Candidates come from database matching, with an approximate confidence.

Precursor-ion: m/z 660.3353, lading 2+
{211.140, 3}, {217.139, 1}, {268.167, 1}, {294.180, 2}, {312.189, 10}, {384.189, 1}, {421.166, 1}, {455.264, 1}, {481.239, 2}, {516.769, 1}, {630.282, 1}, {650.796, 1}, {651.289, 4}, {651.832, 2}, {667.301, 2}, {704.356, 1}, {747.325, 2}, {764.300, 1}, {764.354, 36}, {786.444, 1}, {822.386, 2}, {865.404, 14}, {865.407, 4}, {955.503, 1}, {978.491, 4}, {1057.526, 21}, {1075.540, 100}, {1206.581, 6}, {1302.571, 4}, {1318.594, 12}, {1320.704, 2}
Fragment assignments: 667.301 -> y5, 764.354 -> y6 +P, 865.404 -> y7 +T, 978.491 -> y8 +L, 1075.540 -> y9 +P, 1206.581 -> y10 +M, 455.264 -> b4, 747.325 -> y6-NH3, 481.239 -> y8-NH3^2, 1057.526 -> y9-H2O, 217.139 -> a2, 651.832 -> p-NH3^2, 294.180 -> int. PLT-H2O, 312.189 -> int. PLT
Sequence: LMPLTPEDTFR
Confidence: 0.99
Other candidates: none in contention
Mass error: -2.3 ppm
Explained intensity: 83%
Backbone bonds with an ion: 6 of 10
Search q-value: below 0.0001
Protein match: YidE/YbjL duplication (Amuc_0856, B2UQF4)
Protein's organism: Akkermansia muciniphila
Observed mass: 1318.656 Da

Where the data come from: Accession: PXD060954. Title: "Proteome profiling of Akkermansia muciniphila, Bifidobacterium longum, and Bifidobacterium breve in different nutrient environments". Sample origin: Akkermansia muciniphila ATCC BAA-835. Sample details: strain: ATCC BAA-835; treatment: monoculture; medium: BHI base medium; material: cell pellet; time: 24 h. The protease here was trypsin. The mass spectrometer was timsTOF Pro.